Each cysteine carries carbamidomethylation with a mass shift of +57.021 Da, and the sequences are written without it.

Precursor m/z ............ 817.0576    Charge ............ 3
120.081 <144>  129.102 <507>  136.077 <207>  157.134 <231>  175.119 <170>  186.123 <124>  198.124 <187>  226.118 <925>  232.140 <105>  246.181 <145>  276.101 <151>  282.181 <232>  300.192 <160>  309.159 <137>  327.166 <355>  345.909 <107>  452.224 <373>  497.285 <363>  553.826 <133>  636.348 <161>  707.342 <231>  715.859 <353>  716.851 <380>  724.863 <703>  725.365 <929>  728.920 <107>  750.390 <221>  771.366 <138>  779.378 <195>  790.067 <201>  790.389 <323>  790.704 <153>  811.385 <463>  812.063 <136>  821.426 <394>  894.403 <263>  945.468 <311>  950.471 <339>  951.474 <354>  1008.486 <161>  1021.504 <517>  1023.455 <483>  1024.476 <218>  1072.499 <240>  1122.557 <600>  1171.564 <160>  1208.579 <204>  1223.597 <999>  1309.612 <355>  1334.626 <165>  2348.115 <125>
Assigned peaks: immonium F at 120.08, immonium Y at 136.08, y1 at 175.12, b2 at 276.10, y7 at 779.38, precursor-NH3(3+) at 811.39, y8 at 894.40, y17(2+) at 945.47, y9 at 1023.46, y11 at 1208.58, b10-H2O at 1223.60, y12 at 1309.61
Sequence: QM[+15.9949]FHPEQLITGKEDAANNYAR
Probability correct: 90%
Runners-up: n/a
Chemical formula: C105H161N31O35S | Theoretical neutral mass: 2448.1492 Da | Explained intensity: 26% | Backbone bonds with an ion: 8 of 20 | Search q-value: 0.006 | Neutral mass: 2448.151 Da | Order taken from the database: Q1-M2, F3-H4, P5-I9, G11-K12, A15-A20

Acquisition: Digested with trypsin. Instrument | Q Exactive HF.